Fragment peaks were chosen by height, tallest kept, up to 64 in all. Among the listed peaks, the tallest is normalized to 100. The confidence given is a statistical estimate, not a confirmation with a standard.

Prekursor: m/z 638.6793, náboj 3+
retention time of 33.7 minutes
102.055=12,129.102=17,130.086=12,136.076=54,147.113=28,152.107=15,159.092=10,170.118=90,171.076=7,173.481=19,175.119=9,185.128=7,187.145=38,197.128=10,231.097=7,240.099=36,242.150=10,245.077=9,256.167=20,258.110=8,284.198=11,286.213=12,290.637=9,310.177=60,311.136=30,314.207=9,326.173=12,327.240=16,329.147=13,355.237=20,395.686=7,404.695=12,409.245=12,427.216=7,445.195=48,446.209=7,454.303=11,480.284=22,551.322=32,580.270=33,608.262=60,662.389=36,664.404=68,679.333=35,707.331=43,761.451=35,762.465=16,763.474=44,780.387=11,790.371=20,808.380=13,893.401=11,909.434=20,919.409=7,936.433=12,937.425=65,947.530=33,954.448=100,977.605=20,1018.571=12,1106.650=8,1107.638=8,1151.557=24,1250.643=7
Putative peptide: RC[+57.0215]QYVTEK[+86.0368]VLAAVYK (prob. 90%)
PTMs: carbamidomethylation on C2 and hydroxyisobutyrylation on K8 | Theoretical neutral mass: 1913.0081 Da | Precursor mass error: +4.2 ppm | Matched intensity: 59% | Cleavages seen: 12 of 14 | Measured neutral mass: 1913.016 Da | Order not shown by the fragments: R1-Q3
Annotated peaks:
147.113	y1+
310.177	y2+
409.245	y3+
480.284	y4+
551.322	y5+
664.404	y6+
763.474	y7+
977.605	y8+
1106.650	y9+
445.195	b3+
608.262	b4+
707.331	b5+
808.380	b6+
404.695	b6++
937.425	b7+
1151.557	b8+
129.102	y1-H2O+
130.086	y1-NH3+
790.371	b6-H2O+
395.686	b6-H2O++
919.409	b7-H2O+
580.270	a4+
679.333	a5+
780.387	a6+
909.434	a7+
185.128	int LA
231.097	int TE
242.150	int AAV
256.167	int LAA
284.198	int VLA
286.213	int K[+86.0368]V-CO
314.207	int K[+86.0368]V
355.237	int VLAA
102.055	imm(E)
136.076	imm(Y)

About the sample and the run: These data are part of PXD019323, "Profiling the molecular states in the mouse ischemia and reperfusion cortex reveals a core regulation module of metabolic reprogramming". Sample origin: Mus musculus. Digestion of the proteins employed trypsin. Peptides were fragmented with HCD and the spectra were recorded on Q Exactive Plus.